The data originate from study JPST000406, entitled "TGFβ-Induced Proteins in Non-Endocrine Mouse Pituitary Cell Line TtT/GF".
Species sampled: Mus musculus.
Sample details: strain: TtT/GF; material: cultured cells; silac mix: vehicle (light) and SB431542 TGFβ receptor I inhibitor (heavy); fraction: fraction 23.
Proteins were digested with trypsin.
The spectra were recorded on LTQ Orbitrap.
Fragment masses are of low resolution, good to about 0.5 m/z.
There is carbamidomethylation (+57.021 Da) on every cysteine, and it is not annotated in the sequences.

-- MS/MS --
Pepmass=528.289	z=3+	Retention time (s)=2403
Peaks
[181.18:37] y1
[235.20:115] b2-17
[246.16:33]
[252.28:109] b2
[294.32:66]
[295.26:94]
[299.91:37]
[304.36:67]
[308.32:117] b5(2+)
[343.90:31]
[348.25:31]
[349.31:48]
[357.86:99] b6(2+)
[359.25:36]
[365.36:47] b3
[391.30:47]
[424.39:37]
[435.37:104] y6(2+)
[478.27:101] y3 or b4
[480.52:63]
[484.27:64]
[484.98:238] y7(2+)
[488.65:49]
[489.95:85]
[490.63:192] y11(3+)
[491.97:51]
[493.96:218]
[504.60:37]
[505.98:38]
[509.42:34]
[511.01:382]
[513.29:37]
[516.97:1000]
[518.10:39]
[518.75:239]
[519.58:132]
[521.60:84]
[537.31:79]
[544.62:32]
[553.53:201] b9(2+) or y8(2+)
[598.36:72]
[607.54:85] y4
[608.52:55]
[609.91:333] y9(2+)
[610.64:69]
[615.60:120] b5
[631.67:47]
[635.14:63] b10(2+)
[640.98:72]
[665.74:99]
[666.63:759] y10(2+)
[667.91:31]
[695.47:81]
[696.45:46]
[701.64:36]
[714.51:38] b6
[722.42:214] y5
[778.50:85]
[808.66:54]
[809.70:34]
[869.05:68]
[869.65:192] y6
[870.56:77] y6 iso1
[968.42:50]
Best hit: NHLLHVFDEYK[+6.0201]R[+6.0201] (confidence 0.99)
Modifications: a heavy SILAC label on K11 and a heavy SILAC label on R12; Source protein: Annexin A4 (Anxa4, P97429); Position in protein: 203-214